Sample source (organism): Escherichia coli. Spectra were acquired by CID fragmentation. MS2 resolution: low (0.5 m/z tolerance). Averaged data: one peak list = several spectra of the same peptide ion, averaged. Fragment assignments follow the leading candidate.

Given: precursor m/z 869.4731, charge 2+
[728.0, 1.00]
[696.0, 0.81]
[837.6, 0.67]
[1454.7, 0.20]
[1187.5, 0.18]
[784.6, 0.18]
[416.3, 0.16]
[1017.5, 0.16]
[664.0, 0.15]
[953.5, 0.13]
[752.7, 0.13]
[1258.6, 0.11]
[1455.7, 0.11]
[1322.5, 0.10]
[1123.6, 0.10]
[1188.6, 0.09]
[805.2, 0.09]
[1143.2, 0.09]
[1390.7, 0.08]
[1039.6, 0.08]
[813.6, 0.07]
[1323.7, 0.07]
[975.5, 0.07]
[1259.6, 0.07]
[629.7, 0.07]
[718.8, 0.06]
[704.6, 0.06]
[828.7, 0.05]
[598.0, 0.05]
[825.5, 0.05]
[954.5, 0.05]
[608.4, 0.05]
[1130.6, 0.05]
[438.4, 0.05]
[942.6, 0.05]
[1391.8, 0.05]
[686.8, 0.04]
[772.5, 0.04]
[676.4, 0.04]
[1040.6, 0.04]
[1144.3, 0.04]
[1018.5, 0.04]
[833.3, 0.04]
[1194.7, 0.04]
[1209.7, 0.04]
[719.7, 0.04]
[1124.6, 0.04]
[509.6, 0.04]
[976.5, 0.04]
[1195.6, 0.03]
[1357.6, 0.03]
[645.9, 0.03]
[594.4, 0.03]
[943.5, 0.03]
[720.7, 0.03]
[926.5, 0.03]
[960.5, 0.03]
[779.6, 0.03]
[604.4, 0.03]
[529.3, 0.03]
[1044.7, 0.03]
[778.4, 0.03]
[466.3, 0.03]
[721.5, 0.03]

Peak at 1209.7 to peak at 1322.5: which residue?
They sit 112.8 apart, and that matches leucine or isoleucine (L/I) (residue mass 113.1).

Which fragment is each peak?
y4 = 416.3 | y5 +L = 529.3 | y6 +M(ox) = 676.4 | y7 +H = 813.6 | y8 +M(ox) = 960.5 | y9 +G = 1017.5 | y10 +L = 1130.6 | y11 +G = 1187.5 | y11++ = 594.4 | y12 +A = 1258.6 | y13 +V = 1357.6 | y14 +P = 1454.7 | y14++ = 728.0 | y15++ +I = 784.6 | b7 = 608.4 | b9 +LG = 778.4 | b12 +M(ox)HM(ox) = 1209.7 | b13 +L = 1322.5 | y9 isotope = 1018.5 | y11 isotope = 1188.6 | y12 isotope = 1259.6 | b13 isotope = 1323.7 | y14 isotope = 1455.7

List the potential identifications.
AVIPVAGLGM(ox)HM(ox)LPATK (prob. 0.99)